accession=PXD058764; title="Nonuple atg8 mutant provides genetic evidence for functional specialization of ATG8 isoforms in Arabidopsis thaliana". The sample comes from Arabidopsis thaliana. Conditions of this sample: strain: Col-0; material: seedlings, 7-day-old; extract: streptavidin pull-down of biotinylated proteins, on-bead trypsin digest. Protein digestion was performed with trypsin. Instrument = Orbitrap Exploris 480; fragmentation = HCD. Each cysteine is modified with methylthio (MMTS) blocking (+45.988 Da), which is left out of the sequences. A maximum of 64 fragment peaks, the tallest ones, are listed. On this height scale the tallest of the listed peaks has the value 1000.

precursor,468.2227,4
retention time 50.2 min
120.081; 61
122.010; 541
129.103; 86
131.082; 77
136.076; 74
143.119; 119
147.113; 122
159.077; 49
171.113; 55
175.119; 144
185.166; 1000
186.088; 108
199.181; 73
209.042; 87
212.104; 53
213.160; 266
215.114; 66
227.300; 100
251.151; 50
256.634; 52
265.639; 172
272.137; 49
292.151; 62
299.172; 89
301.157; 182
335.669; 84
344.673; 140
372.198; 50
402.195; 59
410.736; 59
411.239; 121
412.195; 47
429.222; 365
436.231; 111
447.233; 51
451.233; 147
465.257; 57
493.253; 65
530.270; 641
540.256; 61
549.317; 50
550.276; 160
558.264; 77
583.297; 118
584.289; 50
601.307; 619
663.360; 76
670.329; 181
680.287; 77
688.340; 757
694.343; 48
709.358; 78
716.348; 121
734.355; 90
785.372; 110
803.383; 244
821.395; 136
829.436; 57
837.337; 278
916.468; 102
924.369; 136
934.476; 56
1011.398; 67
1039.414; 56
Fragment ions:
| m/z | ion |
|---|---|
| 185.166 | a2+ |
| 688.340 | y7+ |
| 530.270 | y5+ |
| 601.307 | y6+ |
| 429.222 | y4+ |
| 837.337 | y8+ |
| 213.160 | b2+ |
| 301.157 | y6++ |
| 670.329 | y7-H2O+ |
| 265.639 | y5++ |
| 175.119 | y1+ |
| 344.673 | y7++ |
| 924.369 | y9+ |
| 143.119 | int(LG-CO) |
| 583.297 | y6-H2O+ |
| 436.231 | int(GQLH) |
| 186.088 | int(GQ) |
| 299.172 | int(LGQ) |
| 335.669 | y7-H2O++ |
| 680.287 | y14++ |
| 131.082 | int(SA-CO) |
| 1011.398 | y10+ |
| 215.114 | y4++ |
| 292.151 | y6-H2O++ |
| 171.113 | int(LG) |
| 212.104 | int(GGP) |
| 256.634 | y5-H2O++ |
| 372.198 | y3+ |
| 251.151 | int(LH) |
| 159.077 | int(SA) |
| 272.137 | y2-NH3+ |
| 412.195 | y4-NH3+ |
Potential peptides:
  VLGQLHGGPSSCSATGT[-18.0106]NR (very likely, 85%)
Modifications: dehydration on T17; Formula: C75H124N26O26S2; Error: -0.2 ppm; Bond coverage: 11 of 18; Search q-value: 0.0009; Species: Achromobacter lyticus; Observed mass: 1868.862 Da; Residues the ladder does not order: V1-L2, G3-L5, H6-P9, T17-N18